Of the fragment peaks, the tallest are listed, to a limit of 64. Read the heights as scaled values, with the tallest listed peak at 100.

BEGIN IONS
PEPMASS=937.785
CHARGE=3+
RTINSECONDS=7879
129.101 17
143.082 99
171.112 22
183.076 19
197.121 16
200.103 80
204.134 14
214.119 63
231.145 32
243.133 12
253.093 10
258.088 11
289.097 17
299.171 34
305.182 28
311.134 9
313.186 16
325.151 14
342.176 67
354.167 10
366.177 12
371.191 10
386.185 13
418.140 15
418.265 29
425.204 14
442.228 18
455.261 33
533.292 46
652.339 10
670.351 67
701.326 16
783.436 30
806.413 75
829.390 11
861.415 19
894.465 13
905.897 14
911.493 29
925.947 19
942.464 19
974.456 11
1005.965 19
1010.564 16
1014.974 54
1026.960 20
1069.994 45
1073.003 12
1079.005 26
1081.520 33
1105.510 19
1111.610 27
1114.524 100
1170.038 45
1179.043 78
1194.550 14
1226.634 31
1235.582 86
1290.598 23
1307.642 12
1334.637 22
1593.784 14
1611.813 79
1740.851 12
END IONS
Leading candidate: [+43.0058]-VAQLEAQC[+57.0215]QEPC[+57.0215]KDTVQIHDITGK
Confidence: 0.80
Next best: anything else, probability 0.20
Measured neutral mass: 2810.333 Da
Identified fragments: y(1)-H2O (129.101) | b(1) (143.082) | int. AQ (200.103) | y(2) (204.134) | b(2) (214.119) | int. LE (243.133) | int. HD (253.093) | int. PC[+57.0215] (258.088) | int. QC[+57.0215] (289.097) | y(3) (305.182) | int. AQL (313.186) | b(3)-NH3 (325.151) | b(3) (342.176) | int. IHD (366.177) | int. QLE (371.191) | int. PC[+57.0215]K (386.185) | int. C[+57.0215]QE (418.140) | y(4) (418.265) | int. AQLE (442.228) | b(4) (455.261) | y(5) (533.292) | y(6)-H2O (652.339) | y(6) (670.351) | int. PC[+57.0215]KDTV (701.326) | y(7) (783.436) | y(14)++ (806.413) | y(8)-NH3 (894.465) | y(8) (911.493) | y(16)-H2O++ (925.947) | y(9) (1010.564) | y(18)-H2O++ (1069.994) | y(18)++ (1079.005) | y(19)-H2O++ (1105.510) | y(10) (1111.610) | y(19)++ (1114.524) | y(20)-H2O++ (1170.038) | y(20)++ (1179.043) | y(11) (1226.634) | y(21)++ (1235.582) | y(14) (1611.813) | y(15) (1740.851)

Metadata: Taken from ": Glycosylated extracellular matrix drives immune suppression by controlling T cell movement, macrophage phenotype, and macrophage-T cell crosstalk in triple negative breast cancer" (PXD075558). Sample: Homo sapiens. The sample was digested using trypsin. The experiment used Q Exactive as its mass spectrometer.